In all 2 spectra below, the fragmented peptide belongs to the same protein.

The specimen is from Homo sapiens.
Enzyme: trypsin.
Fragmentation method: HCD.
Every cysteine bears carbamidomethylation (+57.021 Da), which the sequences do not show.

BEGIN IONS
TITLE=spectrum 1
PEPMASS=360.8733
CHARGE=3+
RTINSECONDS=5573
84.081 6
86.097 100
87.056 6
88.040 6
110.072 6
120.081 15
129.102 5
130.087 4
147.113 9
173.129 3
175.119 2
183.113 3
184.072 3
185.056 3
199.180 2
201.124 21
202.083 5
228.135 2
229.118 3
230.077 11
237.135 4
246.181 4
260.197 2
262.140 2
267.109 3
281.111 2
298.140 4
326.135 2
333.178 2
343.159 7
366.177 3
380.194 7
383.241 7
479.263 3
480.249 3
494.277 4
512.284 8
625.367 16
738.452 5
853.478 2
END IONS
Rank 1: INDILEHVK, probability 0.99
Peak assignments: 147.113 -> y1; 246.181 -> y2; 383.241 -> y3; 512.284 -> y4; 625.367 -> y5; 738.452 -> y6; 853.478 -> y7; 228.135 -> b2; 343.159 -> b3; 129.102 -> y1-H2O; 130.087 -> y1-NH3; 494.277 -> y4-H2O; 326.135 -> b3-NH3; 201.124 -> internal-DI-CO; 202.083 -> internal-ND-CO; 229.118 -> internal-DI; 230.077 -> internal-ND; 237.135 -> internal-HV; 267.109 -> internal-EH; 366.177 -> internal-EHV; 380.194 -> internal-LEH; 479.263 -> internal-LEHV; 84.081 -> K-NH3 immonium; 86.097 -> L/I immonium; 87.056 -> N immonium; 88.040 -> D immonium; 110.072 -> H immonium

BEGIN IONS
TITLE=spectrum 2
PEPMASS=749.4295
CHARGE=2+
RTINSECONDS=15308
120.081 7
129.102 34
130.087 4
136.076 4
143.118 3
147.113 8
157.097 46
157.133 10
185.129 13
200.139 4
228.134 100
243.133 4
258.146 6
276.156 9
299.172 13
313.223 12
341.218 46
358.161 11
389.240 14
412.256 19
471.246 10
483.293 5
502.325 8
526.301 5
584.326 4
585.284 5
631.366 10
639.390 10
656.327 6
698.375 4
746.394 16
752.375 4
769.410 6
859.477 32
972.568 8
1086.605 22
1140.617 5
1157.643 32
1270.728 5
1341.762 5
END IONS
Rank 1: [+43.0058]-IAIANIIDEIIEK, probability 0.99
Peak assignments: 147.113 -> y1; 276.156 -> y2; 389.240 -> y3; 502.325 -> y4; 631.366 -> y5; 746.394 -> y6; 859.477 -> y7; 972.568 -> y8; 1086.605 -> y9; 1157.643 -> y10; 1270.728 -> y11; 1341.762 -> y12; 157.097 -> b1; 228.134 -> b2; 341.218 -> b3; 412.256 -> b4; 526.301 -> b5; 130.087 -> y1-NH3; 258.146 -> y2-H2O; 1140.617 -> y10-NH3; 129.102 -> a1; 200.139 -> a2; 313.223 -> a3; 157.133 -> internal-AI-CO; 185.129 -> internal-AI; 243.133 -> internal-EI; 299.172 -> internal-IAN; 358.161 -> internal-IDE; 471.246 -> internal-IIDE

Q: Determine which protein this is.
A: Apolipoprotein B-100 (APOB, P04114).